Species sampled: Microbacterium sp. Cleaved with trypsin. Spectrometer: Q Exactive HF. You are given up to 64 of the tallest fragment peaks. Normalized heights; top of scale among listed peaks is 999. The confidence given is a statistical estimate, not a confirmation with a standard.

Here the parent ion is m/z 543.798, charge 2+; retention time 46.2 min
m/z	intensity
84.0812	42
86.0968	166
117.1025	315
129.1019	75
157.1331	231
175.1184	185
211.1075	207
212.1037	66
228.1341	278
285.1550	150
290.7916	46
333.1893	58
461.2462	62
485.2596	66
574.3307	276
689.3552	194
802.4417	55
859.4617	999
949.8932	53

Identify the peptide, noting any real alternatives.
VQGLDLQSAR (very strong)

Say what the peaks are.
{"86.0968": "imm L/I", "175.1184": "y1+", "211.1075": "b2-NH3+", "228.1341": "b2+", "285.1550": "b3+", "333.1893": "y3+", "461.2462": "y4+", "485.2596": "y9-H2O++", "574.3307": "y5+", "689.3552": "y6+", "802.4417": "y7+", "859.4617": "y8+"}

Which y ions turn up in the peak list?
y1, y3, y4, y5, y6, y7 and y8.

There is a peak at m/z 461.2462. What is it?
m/z 461.2462 is y4+: the last 4 residues (QSAR), charge 1+.

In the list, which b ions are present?
b2 and b3.

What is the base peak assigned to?
The ion y8+ accounts for m/z 859.4617: the last 8 residues (GLDLQSAR), charge 1+.